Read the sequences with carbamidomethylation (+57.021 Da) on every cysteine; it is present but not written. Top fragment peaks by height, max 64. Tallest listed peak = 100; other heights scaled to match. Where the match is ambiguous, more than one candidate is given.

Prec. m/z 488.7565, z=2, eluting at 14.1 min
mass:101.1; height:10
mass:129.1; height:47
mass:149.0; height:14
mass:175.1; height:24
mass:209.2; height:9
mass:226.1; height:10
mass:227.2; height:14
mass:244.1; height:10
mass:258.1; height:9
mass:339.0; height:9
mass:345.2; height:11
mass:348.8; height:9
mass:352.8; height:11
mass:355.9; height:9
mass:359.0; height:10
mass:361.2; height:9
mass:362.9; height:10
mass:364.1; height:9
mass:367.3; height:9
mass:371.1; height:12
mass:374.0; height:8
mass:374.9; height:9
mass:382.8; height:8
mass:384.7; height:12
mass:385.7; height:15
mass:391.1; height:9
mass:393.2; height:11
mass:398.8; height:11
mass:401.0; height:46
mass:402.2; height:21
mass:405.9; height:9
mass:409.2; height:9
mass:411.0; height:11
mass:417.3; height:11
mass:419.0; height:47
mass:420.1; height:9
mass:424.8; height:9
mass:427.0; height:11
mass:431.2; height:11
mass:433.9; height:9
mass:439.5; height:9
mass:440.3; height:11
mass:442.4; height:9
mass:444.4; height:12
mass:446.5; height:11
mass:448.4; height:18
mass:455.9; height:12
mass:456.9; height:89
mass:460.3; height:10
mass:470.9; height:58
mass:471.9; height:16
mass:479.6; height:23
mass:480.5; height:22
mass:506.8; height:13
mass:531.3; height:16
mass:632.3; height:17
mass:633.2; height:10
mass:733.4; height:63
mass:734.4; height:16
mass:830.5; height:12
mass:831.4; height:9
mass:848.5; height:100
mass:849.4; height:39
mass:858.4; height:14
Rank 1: KDTTEQVR (0.99)
PTMs: none; Theoretical neutral mass: 975.4985 Da; Intensity explained: 32%; Bond coverage: 6 of 7; Order not fixed by the main ion series: Q6-V7
Interpreted peaks:
175.1 → y1
402.2 → y3
531.3 → y4
632.3 → y5
733.4 → y6
367.3 → y6²⁺
848.5 → y7
424.8 → y7²⁺
244.1 → b2
345.2 → b3
226.1 → b2-H2O
227.2 → b2-NH3
101.1 → a1
734.4 → y6 13C
849.4 → y7 13C

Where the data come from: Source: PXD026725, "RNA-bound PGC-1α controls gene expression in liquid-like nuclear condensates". The sample was sourced from Mus musculus. Protein digestion was performed with trypsin. Fragment m/z values are accurate only to about 0.5.